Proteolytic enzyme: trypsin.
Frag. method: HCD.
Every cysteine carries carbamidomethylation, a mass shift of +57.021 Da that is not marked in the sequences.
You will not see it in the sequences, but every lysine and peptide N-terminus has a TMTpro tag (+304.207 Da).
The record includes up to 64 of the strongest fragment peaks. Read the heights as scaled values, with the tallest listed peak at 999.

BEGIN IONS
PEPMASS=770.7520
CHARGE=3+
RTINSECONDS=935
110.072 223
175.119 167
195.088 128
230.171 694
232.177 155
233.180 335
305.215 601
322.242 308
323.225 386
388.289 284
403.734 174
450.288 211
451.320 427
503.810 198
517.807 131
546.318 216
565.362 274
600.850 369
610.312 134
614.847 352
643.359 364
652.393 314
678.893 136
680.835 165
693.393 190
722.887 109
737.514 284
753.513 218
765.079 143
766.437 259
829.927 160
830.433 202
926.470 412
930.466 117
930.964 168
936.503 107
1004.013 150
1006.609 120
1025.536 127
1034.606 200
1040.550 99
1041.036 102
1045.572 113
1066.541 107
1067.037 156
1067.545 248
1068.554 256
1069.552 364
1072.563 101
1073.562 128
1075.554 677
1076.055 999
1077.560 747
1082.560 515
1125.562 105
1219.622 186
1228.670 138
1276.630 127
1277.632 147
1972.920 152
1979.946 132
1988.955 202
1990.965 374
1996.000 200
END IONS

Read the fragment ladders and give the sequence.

Precursor m/z = 770.7520, charge = 3+, neutral mass = 2309.234 Da.

y ions, from the C-terminus, starting at water plus a proton (19.018):
y1 451.320: +432.302 = K(+304.21)
y2 565.362: +114.042 = N
y3 652.393: +87.031 = S
y4 766.437: +114.044 = N
y5 926.470: +160.033 = C(+57.02)
y6 1025.536: +99.066 = V
y7 1082.560: +57.024 = G
y8 1219.622: +137.062 = H
y9 1276.630: +57.008 = G
From the last y ion to the intact peptide (MH+): 1033.61 = a gap of unknown composition

Take a proton (1.007) as the start and read the b series from the N-terminus:
b1 737.514: +736.507 = K(+304.21) with the terminal +304.21
b3 1034.606: +297.092 = a gap that fits C(+57.02) + H (order open)

That gives K[gap 297.092]GHGVCNSNK; these steps do not settle the rest.

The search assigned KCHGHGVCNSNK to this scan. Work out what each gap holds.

C[Carbamidomethyl]H weighs 297.090, for the gap of 297.092.
Peptide mass: 2309.230 Da (calculated).

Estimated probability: 99%
Peak labels: y1 = 451.320, y2 = 565.362, y3 = 652.393, y4 = 766.437, y5 = 926.470, y6 = 1025.536, y7 = 1082.560, y8 = 1219.622, y8++ = 610.312, y9 = 1276.630, b1 = 737.514, b3 = 1034.606, b3++ = 517.807, b4++ = 546.318, b5++ = 614.847, b6++ = 643.359, b9++ = 829.927, b11++ = 930.466, a3 = 1006.609, parent-NH3+++ = 765.079, imm(H) = 110.072, tag ion = 305.215, b9++ M+1 = 830.433, b11++ M+1 = 930.964, y9 M+1 = 1277.632